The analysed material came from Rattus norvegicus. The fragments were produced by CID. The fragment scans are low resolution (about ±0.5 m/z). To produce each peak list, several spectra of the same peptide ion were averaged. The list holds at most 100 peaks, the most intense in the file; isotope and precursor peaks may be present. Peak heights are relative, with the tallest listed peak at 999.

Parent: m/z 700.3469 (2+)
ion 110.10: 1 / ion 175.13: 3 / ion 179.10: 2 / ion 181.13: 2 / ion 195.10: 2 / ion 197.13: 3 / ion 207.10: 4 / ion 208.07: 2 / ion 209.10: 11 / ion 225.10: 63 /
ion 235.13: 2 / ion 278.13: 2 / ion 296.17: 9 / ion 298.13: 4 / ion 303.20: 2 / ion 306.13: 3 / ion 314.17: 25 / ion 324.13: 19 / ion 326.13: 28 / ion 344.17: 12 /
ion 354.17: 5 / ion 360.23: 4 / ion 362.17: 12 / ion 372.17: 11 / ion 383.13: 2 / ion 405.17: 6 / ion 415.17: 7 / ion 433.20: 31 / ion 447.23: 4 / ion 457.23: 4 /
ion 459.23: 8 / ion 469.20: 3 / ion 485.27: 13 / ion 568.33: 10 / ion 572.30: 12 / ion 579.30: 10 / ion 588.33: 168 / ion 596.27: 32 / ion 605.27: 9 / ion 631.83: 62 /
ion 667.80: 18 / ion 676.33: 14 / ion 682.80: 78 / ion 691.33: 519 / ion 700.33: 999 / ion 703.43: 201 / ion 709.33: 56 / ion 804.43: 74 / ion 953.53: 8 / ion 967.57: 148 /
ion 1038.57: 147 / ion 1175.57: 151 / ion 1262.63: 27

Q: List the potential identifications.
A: HSHAYLPFSGGAR
ID confidence: near certain

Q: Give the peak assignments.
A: 175.13 is y1; 303.20 is y3; 360.23 is y4; 447.23 is y5; 804.43 is y8; 967.57 is y9; 1038.57 is y10; 1175.57 is y11; 588.33 is y11^2; 1262.63 is y12; 631.83 is y12^2; 225.10 is b2; 362.17 is b3; 433.20 is b4; 596.27 is b5; 709.33 is b6; 344.17 is b3-H2O

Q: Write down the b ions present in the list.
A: b2, b3, b4, b5 and b6.